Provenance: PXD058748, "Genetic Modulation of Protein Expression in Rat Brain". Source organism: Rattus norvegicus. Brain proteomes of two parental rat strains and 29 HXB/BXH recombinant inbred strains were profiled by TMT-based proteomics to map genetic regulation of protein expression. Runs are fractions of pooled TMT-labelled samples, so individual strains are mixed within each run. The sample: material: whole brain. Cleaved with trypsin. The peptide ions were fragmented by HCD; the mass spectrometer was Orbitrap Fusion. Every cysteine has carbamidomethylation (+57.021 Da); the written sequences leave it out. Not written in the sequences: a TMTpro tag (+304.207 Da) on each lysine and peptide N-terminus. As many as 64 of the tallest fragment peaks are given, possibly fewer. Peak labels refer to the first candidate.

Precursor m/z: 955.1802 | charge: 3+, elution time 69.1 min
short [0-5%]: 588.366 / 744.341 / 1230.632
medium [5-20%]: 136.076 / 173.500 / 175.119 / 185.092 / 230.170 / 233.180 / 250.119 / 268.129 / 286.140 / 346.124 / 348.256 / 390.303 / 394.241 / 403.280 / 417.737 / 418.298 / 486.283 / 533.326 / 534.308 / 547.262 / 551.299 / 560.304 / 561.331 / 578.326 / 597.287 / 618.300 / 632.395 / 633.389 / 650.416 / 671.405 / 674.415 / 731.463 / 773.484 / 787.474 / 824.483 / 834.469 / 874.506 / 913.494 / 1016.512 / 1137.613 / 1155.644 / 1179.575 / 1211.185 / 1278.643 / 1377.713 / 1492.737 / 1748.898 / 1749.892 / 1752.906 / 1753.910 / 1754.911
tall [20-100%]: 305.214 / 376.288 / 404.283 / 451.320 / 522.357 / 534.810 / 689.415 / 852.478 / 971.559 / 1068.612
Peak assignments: y1 +K 451.32; y2 +A 522.36; y3 +Q 650.42; y4 +H 787.47; y4++ 394.24; y5 +S 874.51; y6 +P 971.56; y6++ 486.28; y7 +P 1068.61; y7++ 534.81; y8 +S 1155.64; y8++ 578.33; y20++ 1230.63; b1 +V 404.28; b3 +PS 588.37; b4 +T 689.42; b5 +Y 852.48; b8 +PST 1137.61; y3-NH3 633.39; b4-H2O 671.41; b5-H2O 834.47; a1 376.29; a5 824.48; internal-PS 185.09; internal-PST-H2O 268.13; internal-PST 286.14; internal-SEE 346.12; internal-PPSHQ 547.26; internal-PPSHQA 618.30; Y immonium 136.08; whole tag 305.21
ID: VPSTYPSTLSEELSPPSHQAK
Assignment confidence: near certain
Modifications: only the fixed ones
Formula: C115[13C]14H205N27[15N]4O41
Calculated mass: 2862.5260 Da
Matched intensity: 70%
Backbone bonds with an ion: 13 of 20
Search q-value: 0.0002
Species: Rattus norvegicus